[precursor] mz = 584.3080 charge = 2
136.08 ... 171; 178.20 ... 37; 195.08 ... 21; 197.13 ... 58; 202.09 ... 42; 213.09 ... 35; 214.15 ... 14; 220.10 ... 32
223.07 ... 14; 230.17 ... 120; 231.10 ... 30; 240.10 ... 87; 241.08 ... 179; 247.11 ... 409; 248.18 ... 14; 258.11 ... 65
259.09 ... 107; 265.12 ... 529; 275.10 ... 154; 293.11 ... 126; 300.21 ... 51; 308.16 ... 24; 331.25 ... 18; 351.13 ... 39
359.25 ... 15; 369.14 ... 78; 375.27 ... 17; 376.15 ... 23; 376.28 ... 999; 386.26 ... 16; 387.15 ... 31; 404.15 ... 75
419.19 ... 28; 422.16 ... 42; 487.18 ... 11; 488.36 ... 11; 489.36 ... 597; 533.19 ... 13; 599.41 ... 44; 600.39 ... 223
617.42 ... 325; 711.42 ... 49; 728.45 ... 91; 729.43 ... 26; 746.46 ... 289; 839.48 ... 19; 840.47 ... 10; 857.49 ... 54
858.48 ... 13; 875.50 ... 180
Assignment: EYEEQIK[TMT6plex]
Assignment confidence: 0.95
Alternative assignments: none found
Mods: a TMT 6/10/11-plex tag on K7
Elemental formula: C49[13C]4H83N10[15N]O18
Calculated monoisotopic mass: 1166.6022 Da
Bond coverage: 5 of 6
Measured neutral mass: 1166.601 Da
Order taken from the database: E1-Y2
Peaks accounted for: {"136.08": "imm. Y", "230.17": "cleaved tag", "231.10": "int(EE-CO)", "240.10": "int(EQ-H2O)", "241.08": "int(EE-H2O)", "258.11": "int(EQ)", "259.09": "int(EE)", "265.12": "a2", "275.10": "b2-H2O", "293.11": "b2", "359.25": "y1-NH3", "369.14": "int(EEQ-H2O)", "376.28": "y1", "387.15": "int(EEQ)", "404.15": "b3-H2O", "422.16": "b3", "489.36": "y2", "533.19": "b4-H2O", "599.41": "y3-H2O", "600.39": "y3-NH3", "617.42": "y3", "728.45": "y4-H2O", "729.43": "y4-NH3", "746.46": "y4", "857.49": "y5-H2O", "858.48": "y5-NH3", "875.50": "y5"}

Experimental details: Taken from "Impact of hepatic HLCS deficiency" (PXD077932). Sample source (organism): Mus musculus. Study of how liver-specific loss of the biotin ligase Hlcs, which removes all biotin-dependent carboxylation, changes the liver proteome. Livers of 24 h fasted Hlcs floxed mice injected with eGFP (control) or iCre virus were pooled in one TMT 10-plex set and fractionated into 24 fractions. Recorded for this sample: run type: fraction series; material: liver; genotype: Hlcs floxed; time: 24 h fasted; tmt mix: eGFP-injected control and iCre-injected Hlcs liver knockout; fraction: 19. Cleavage enzyme: trypsin. For these measurements the instrument was Orbitrap Fusion Lumos and fragmentation was done by HCD.